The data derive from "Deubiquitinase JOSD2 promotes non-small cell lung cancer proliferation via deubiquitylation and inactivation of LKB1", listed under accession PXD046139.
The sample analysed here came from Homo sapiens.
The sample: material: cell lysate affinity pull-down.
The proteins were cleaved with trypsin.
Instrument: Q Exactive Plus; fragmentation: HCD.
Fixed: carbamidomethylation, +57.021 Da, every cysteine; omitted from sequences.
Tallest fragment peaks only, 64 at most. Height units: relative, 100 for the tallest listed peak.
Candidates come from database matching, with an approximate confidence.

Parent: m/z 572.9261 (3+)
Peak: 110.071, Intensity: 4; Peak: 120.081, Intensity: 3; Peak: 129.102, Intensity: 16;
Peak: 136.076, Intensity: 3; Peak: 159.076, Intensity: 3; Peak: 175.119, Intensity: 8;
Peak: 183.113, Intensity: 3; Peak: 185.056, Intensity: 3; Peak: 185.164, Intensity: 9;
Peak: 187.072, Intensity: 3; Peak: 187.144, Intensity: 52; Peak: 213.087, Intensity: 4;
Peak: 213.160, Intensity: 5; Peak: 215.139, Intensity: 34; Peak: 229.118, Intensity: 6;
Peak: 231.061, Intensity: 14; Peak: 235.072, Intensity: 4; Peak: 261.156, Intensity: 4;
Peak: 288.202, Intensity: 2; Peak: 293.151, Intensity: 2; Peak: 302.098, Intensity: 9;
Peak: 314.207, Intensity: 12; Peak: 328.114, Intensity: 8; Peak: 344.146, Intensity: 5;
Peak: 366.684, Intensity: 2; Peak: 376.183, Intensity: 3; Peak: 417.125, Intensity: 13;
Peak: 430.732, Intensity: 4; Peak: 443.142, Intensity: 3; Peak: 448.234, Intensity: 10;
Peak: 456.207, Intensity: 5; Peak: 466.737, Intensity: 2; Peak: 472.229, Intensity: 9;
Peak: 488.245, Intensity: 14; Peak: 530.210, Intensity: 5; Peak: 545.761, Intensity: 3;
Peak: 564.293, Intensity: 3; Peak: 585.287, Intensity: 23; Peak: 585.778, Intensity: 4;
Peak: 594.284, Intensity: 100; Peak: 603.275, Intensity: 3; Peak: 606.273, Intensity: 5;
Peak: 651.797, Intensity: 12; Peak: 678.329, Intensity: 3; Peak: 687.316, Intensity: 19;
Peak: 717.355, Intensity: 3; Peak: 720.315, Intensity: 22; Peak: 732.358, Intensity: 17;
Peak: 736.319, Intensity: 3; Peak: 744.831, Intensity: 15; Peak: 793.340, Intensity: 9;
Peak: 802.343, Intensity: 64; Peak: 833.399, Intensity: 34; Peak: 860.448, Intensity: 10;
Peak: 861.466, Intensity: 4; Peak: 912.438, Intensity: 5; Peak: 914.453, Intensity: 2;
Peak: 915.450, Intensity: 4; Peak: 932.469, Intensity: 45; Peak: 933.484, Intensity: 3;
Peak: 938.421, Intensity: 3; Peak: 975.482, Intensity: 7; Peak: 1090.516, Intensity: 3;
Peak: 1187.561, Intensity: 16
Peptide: LN[Deamidated]DADPDDKFHCLR
P(correct): 99%
Next best: nothing close
PTMs: deamidation on N2
Calculated mass: 1715.7573 Da
Mass error: -0.5 ppm
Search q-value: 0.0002
From protein: Serine/threonine-protein kinase PRP4 homolog (PRP4K, Q13523)
Location: 739-752
Neutral mass: 1715.756 Da
Order not fixed by the main ion series: none
Interpreted peaks: 175.119 = y1; 288.202 = y2; 448.234 = y3; 585.287 = y4; 293.151 = y4++; 732.358 = y5; 366.684 = y5++; 860.448 = y6; 430.732 = y6++; 975.482 = y7; 488.245 = y7++; 1090.516 = y8; 545.761 = y8++; 1187.561 = y9; 594.284 = y9++; 651.797 = y10++; 687.316 = y11++; 744.831 = y12++; 802.343 = y13++; 229.118 = b2; 344.146 = b3; 530.210 = b5; 585.778 = y9-NH3++; 736.319 = y12-NH3++; 793.340 = y13-H2O++; 159.076 = internal DA-CO; 187.072 = internal DA; 213.087 = internal DP; 231.061 = internal N[Deamidated]D; 302.098 = internal N[Deamidated]DA; 328.114 = internal DPD; 417.125 = internal N[Deamidated]DAD; 443.142 = internal DPDD; 456.207 = internal PDDK; 603.275 = internal PDDKF; 110.071 = imm. H; 120.081 = imm. F